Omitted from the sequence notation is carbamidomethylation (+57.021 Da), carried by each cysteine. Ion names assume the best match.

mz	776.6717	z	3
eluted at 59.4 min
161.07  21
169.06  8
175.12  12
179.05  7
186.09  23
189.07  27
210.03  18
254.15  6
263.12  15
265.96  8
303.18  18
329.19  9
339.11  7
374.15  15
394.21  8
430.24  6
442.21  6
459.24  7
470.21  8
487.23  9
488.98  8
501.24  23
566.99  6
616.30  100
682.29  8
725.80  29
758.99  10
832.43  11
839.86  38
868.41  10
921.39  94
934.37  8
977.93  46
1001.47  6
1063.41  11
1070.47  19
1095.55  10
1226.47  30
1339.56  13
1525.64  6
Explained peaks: a2 (161.07); y1 (175.12); int. GQ (186.09); b2 (189.07); y2 (303.18); b4 (374.15); a5 (459.24); b5-NH3 (470.21); b5 (487.23); y8++ (501.24); y5 (616.30); y11++ (682.29); y12++ (725.80); y14++ (839.86); y15++ (921.39); y16++ (977.93); y8 (1001.47); y18++ (1070.47)
Match: GMGQIYEVSSCDNRDPSEQR, 99%
Calculated monoisotopic mass: 2326.9907 Da | Matched intensity: 70% | Bond coverage: 10 of 19 | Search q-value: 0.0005 | Observed mass: 2326.993 Da | Stretches of unproven order: G1-M2, G3-Q4, E7-V8, S10-D12, N13-D15, P16-E18

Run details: The specimen is from Homo sapiens. Recorded for this sample: material: hair. Digest: trypsin. The mass spectrometer used was Q Exactive, with HCD as the fragmentation method.